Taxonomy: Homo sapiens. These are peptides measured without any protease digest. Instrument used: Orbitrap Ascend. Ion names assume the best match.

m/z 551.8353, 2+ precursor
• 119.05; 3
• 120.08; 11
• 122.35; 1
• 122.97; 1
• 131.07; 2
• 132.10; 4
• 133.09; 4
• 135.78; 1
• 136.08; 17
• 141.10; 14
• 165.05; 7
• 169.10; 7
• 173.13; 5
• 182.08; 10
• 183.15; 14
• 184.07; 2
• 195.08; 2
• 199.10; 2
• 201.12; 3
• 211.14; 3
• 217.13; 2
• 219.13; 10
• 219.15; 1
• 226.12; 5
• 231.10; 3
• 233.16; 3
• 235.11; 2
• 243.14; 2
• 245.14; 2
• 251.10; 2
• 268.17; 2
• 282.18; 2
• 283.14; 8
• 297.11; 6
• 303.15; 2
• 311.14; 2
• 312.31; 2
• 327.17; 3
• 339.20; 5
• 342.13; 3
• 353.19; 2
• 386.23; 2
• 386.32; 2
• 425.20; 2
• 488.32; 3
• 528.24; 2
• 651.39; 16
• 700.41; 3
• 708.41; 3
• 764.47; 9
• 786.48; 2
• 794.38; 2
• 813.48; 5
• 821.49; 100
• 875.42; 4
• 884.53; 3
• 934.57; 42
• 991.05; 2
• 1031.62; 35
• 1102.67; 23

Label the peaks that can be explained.
132.10 -> y1 +L; 219.13 -> y2 +S; 488.32 -> y4 +RL; 651.39 -> y5 +Y; 764.47 -> y6 +L; 821.49 -> y7 +G; 934.57 -> y8 +I; 1031.62 -> y9 +P; 169.10 -> b2 +AP; 282.18 -> b3 +I; 339.20 -> b4 +G; 386.23 -> b7^2 +LYR; 884.53 -> b8 +L; 201.12 -> y2-H2O; 141.10 -> a2; 1102.67 -> precursor; 183.15 -> internal PI-CO; 211.14 -> internal PI; 268.17 -> internal PIG; 136.08 -> immonium Y

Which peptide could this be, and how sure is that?
APIGLYRLSL, 0.99

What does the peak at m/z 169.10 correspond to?
m/z 169.10 is b2: the first 2 residues (AP), charge 1+.

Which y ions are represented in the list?
y1, y2, y4, y5, y6, y7, y8 and y9.

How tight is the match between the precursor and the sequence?
Referenced to the computed m/z of 551.8346, the error is +1.3 ppm.